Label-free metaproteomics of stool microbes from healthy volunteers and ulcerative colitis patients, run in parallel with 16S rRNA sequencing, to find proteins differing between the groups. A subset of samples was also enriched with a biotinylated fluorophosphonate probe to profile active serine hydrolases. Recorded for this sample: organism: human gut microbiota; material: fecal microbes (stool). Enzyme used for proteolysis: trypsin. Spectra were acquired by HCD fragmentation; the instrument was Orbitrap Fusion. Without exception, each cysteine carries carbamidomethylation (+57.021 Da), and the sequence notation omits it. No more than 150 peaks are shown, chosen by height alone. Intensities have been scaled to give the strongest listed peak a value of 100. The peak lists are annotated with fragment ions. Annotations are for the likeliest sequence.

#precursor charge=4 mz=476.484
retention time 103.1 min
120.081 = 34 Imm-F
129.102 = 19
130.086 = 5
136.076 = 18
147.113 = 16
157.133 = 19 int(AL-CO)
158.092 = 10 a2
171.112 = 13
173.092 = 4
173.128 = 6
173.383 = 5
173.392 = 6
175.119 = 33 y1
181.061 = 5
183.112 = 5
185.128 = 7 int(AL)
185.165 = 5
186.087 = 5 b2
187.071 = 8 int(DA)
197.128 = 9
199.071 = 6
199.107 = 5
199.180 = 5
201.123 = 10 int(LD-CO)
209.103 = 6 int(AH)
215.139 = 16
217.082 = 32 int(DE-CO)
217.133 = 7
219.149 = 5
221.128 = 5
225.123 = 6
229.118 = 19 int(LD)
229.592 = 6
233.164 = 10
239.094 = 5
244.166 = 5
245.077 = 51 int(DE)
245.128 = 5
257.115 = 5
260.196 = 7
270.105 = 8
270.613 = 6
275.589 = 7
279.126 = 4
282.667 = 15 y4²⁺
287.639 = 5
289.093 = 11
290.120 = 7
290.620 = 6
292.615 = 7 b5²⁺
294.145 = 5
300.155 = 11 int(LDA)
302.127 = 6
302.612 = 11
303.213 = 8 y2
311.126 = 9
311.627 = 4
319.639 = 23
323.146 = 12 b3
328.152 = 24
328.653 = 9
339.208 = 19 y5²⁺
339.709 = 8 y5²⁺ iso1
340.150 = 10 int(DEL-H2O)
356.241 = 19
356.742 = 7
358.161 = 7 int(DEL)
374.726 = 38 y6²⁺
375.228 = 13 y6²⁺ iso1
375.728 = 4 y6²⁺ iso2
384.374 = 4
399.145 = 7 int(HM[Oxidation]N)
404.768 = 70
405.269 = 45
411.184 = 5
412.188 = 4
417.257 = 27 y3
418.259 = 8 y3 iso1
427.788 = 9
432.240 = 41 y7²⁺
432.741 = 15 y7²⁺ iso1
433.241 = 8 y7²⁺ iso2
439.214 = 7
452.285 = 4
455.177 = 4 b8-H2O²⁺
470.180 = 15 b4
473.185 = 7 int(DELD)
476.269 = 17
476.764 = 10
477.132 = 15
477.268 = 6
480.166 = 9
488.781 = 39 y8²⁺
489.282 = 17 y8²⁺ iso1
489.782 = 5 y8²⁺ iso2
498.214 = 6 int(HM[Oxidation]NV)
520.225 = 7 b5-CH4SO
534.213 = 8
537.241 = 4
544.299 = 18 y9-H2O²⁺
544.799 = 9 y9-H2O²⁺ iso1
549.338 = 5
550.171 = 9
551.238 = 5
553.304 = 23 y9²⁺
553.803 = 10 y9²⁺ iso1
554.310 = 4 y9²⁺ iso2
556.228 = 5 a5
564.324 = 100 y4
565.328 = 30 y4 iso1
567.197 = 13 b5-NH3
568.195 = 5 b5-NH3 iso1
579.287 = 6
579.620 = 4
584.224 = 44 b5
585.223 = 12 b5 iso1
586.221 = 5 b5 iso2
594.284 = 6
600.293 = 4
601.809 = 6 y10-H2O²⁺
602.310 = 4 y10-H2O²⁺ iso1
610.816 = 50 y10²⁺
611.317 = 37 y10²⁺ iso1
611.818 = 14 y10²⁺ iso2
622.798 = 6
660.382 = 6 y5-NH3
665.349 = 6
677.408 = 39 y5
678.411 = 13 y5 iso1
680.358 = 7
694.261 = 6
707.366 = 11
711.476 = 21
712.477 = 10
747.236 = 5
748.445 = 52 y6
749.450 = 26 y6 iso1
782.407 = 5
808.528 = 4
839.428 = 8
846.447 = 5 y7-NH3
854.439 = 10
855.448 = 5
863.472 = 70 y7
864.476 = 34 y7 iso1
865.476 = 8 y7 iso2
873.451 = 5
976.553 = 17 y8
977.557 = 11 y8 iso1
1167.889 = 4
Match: NAHM[Oxidation]NVDELDALFNKR
Reliability: 0.99
Also possible: none
Modifications: oxidation on M4; Formula: C80H127N25O27S; Monoisotopic mass: 1901.9054 Da; Explained intensity: 63%; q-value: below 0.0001; Observed mass: 1901.907 Da; Stretches of unproven order: N1-A2